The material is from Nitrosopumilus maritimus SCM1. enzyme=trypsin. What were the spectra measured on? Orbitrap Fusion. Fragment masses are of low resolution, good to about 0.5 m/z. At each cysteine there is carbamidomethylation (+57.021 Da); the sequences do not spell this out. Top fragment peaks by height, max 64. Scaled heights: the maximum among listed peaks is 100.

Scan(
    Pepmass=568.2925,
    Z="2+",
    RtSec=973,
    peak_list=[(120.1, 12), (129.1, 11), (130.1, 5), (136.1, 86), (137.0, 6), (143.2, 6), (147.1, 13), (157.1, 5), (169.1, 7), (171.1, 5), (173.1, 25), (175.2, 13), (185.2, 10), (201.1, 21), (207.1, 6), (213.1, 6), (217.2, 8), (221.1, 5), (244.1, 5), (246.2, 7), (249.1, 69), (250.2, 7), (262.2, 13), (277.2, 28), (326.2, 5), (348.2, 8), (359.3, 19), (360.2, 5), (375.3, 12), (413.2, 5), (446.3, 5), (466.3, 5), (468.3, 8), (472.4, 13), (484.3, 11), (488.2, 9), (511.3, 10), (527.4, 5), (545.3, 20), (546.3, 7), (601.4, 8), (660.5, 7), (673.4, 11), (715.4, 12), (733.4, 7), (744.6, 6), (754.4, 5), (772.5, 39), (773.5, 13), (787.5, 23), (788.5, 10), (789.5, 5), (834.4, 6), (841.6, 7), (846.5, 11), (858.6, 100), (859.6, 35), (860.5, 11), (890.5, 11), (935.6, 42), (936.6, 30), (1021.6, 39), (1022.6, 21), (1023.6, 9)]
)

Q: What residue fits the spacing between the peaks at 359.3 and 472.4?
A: The peaks are 113.1 apart, matching leucine or isoleucine (L/I) with residue mass 113.1.

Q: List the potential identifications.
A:
1) AEYGNEIAIR 99%

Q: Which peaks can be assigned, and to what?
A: 136.1 Y immonium, 157.1 y1-H2O, 173.1 a2, 175.2 y1, 201.1 b2, 359.3 y3, 360.2 y3 13C, 468.3 y8(2+), 472.4 y4, 601.4 y5, 715.4 y6, 754.4 y7-H2O, 772.5 y7, 773.5 y7 13C, 935.6 y8, 936.6 y8 13C